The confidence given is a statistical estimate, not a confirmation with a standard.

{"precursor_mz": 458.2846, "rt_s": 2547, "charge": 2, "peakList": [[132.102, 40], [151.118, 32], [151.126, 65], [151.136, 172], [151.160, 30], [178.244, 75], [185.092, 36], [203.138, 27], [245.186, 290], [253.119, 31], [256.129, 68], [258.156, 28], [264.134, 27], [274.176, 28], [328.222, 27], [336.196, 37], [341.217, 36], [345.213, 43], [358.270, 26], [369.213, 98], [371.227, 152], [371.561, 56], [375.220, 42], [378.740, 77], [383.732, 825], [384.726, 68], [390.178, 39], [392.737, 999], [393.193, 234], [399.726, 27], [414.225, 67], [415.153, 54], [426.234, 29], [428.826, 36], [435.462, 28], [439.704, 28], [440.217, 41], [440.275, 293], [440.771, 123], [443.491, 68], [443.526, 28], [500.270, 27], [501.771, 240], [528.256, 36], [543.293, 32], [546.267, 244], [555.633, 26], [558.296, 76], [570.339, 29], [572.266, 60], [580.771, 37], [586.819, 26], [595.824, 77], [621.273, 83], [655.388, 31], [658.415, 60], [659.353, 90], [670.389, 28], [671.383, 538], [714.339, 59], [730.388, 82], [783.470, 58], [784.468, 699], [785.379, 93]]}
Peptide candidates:
- TRAQTLLL (70%)
- RTVSNLIL (20%)
Precursor neutral mass: 914.555 Da
Interpreted peaks (top candidate): 132.10 -> y1 | 245.19 -> y2 | 358.27 -> y3 | 658.42 -> y6 | 258.16 -> b2 | 558.30 -> b5 | 671.38 -> b6 | 336.20 -> b6++ | 784.47 -> b7 | 392.74 -> b7++ | 383.73 -> b7-H2O++ | 328.22 -> TLL internal
Looks chimeric with: TQNEVAAAL, charge 2, m/z 458.74; its peaks: 203.14 -> y2 | 274.18 -> y3 | 345.21 -> y4 | 572.27 -> b5 | 714.34 -> b7 | 785.38 -> b8

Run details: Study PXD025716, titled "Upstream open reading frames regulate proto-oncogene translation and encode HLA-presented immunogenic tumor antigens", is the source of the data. Species of origin: Homo sapiens. Experimental condition: material: CD34-enriched hematopoietic progenitor cells from mobilized blood; clinical group: benign (no hematological malignancy); extract: HLA class I peptides (W6/32 immunoaffinity); method: nano-LC-MS/MS, Orbitrap Fusion Lumos, CID, positive. These peptides were analyzed without prior protease digestion. Ion dissociation was performed by CID.